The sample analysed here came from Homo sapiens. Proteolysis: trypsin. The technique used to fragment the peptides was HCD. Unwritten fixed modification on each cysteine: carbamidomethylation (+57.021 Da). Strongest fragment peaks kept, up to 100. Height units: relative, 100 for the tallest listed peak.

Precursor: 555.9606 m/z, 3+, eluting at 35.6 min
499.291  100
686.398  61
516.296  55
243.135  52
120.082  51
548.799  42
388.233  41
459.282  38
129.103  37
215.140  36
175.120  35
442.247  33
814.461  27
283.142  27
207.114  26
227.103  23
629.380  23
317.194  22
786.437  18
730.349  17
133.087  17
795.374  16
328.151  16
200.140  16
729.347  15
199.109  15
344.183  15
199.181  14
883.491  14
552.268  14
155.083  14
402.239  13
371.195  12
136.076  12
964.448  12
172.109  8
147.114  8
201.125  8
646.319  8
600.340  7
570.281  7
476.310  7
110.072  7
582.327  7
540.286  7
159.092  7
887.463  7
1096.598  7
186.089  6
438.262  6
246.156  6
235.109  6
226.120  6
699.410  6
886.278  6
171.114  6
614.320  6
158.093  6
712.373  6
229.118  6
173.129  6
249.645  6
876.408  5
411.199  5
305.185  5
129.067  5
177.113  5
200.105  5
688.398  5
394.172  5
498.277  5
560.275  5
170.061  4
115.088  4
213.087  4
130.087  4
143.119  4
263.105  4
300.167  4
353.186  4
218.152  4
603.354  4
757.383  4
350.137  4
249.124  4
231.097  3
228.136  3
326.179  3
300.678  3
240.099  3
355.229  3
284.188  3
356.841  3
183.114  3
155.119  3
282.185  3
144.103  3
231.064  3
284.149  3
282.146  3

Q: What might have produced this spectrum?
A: LETPEPGQQGLQAAAR
Confidence in the match: firm, 99%
Other candidates: -

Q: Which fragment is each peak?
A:
* 175.120 = y1
* 246.156 = y2
* 317.194 = y3
* 388.233 = y4
* 516.296 = y5
* 629.380 = y6
* 686.398 = y7
* 814.461 = y8
* 1096.598 = y11
* 548.799 = y11 2+
* 712.373 = y14 2+
* 243.135 = b2
* 344.183 = b3
* 570.281 = b5
* 158.093 = y1-NH3
* 300.167 = y3-NH3
* 540.286 = y11-NH3 2+
* 552.268 = b5-H2O
* 215.140 = a2
* 283.142 = int. PGQ
* 328.151 = int. ETP
* 411.199 = int. PGQQ